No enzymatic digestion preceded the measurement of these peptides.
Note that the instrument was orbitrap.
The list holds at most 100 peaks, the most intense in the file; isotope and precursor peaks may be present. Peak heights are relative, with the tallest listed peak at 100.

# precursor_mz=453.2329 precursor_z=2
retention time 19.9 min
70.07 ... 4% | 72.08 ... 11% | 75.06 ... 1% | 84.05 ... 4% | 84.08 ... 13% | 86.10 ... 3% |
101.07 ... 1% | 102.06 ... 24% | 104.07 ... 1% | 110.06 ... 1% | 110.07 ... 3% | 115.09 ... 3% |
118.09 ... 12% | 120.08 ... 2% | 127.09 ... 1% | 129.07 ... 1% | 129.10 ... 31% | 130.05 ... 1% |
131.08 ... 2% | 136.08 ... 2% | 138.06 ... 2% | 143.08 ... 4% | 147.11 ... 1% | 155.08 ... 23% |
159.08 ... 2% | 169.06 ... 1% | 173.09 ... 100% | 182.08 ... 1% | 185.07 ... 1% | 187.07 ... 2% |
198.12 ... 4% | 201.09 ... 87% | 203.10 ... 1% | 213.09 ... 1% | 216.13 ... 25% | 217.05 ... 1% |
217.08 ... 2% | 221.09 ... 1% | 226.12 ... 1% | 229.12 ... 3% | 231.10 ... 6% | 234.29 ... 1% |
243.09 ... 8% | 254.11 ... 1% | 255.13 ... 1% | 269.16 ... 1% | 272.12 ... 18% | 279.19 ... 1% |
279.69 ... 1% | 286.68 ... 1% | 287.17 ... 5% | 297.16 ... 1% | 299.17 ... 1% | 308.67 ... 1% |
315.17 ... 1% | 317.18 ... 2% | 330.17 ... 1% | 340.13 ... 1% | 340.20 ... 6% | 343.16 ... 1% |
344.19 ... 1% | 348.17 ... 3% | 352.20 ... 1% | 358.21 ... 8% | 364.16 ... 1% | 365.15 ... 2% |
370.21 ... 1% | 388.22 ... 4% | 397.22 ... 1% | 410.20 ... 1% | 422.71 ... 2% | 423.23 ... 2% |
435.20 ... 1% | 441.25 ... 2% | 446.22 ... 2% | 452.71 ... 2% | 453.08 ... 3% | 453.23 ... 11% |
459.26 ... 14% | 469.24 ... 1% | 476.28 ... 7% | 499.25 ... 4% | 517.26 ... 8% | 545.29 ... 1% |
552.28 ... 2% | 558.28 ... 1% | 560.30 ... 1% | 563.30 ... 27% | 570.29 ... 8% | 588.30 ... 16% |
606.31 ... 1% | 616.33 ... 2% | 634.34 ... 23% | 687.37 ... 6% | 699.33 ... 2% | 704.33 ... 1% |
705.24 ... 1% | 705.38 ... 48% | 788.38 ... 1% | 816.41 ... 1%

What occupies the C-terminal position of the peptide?
Valine, written V.

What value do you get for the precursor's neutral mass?
904.451 Da, which is the difference m/z − 1.00728 multiplied by 2.

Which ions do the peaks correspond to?
72.08 [immonium V], 84.05 [immonium E-H2O], 84.08 [immonium K-NH3], 102.06 [immonium E], 115.09 [internal AA-CO], 118.09 [y1], 131.08 [internal AS-CO], 143.08 [internal AA], 159.08 [internal AS], 173.09 [a2], 198.12 [internal SK-H2O], 201.09 [b2], 203.10 [internal TE-CO], 213.09 [internal TE-H2O], 216.13 [internal SK], 229.12 [y2-H2O], 231.10 [internal TE], 254.11 [b3-H2O], 269.16 [internal ASK-H2O], 272.12 [b3], 287.17 [internal ASK], 299.17 [internal SKT-H2O], 308.67 [y6-H2O++], 315.17 [a4], 317.18 [internal SKT], 330.17 [b7++], 343.16 [b4], 344.19 [y7-H2O++], 348.17 [y3], 358.21 [internal AASK], 388.22 [internal ASKT], 446.22 [internal SKTE], 476.28 [y4], 545.29 [y5-H2O], 558.28 [b6], 563.30 [y5], 616.33 [y6-H2O], 634.34 [y6], 687.37 [y7-H2O], 705.38 [y7], 788.38 [b8], 816.41 [y8-H2O]

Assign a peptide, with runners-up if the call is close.
AEAASKTEV, probability 0.99

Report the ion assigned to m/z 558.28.
The m/z 558.28 peak is b6, meaning the first 6 residues (AEAASK), charge 1+.

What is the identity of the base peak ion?
At m/z 173.09 the ion is a2, which denotes the first 2 residues (AE), charge 1+, minus CO.

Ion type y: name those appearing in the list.
y1, y3, y4, y5, y6 and y7.

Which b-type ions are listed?
b2, b3, b4, b6, b7 and b8.